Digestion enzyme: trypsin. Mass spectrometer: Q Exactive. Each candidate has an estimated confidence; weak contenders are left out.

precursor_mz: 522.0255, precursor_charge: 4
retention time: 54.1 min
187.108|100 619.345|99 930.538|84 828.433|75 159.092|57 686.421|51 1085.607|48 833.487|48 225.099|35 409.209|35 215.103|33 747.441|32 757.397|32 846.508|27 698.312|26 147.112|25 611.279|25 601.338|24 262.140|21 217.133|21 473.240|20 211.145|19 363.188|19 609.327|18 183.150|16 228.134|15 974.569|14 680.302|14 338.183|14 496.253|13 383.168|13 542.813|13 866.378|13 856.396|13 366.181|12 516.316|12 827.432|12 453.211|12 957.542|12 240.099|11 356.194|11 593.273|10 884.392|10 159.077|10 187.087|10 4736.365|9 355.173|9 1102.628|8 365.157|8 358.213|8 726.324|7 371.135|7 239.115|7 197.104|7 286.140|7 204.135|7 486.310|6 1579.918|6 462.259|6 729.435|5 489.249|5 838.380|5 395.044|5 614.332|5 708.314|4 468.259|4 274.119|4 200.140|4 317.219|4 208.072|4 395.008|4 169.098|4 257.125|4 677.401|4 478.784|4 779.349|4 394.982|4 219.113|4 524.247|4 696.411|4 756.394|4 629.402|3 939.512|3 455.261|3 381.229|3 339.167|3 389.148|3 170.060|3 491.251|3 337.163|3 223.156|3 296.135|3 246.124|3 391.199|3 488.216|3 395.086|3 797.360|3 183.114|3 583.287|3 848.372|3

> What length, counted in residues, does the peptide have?
A total of 18 residues.

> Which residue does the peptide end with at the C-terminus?
Lysine, written K.

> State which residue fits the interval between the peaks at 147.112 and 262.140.
Gap 115.028: aspartate (D), residue mass 115.027.

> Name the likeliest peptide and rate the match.
1. SASHIDSWVQQVKPIFDK (99%)

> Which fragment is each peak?
- 147.112: y1
- 262.140: y2
- 409.209: y3
- 619.345: y5
- 747.441: y6
- 846.508: y7
- 974.569: y8
- 1102.628: y9
- 159.077: b2
- 383.168: b4
- 496.253: b5
- 611.279: b6
- 698.312: b7
- 884.392: b8
- 391.199: y3-18
- 601.338: y5-18
- 729.435: y6-18
- 957.542: y8-17
- 478.784: y8-18^2
- 1085.607: y9-17
- 542.813: y9-18^2
- 365.157: b4-18
- 593.273: b6-18
- 680.302: b7-18
- 866.378: b8-18
- 355.173: a4
- 468.259: a5
- 583.287: a6
- 856.396: a8
- 296.135: int. ASH
- 338.183: int. SHI
- 356.194: int. VQQ
- 366.181: int. HID
- 371.135: int. DSW-18
- 389.148: int. DSW
- 453.211: int. SHID
- 455.261: int. VQQV
- 473.240: int. PIFD
- 486.310: int. KPIF
- 488.216: int. DSWV
- 159.092: imm. W
Probably co-isolated: IPFGIAQIGK/2 at m/z 522.32, with y2 204.135, b2 211.145, y3 317.219, b3 358.213, y5 516.316, y6 629.402, y7 686.421, y8 833.487, y9 930.538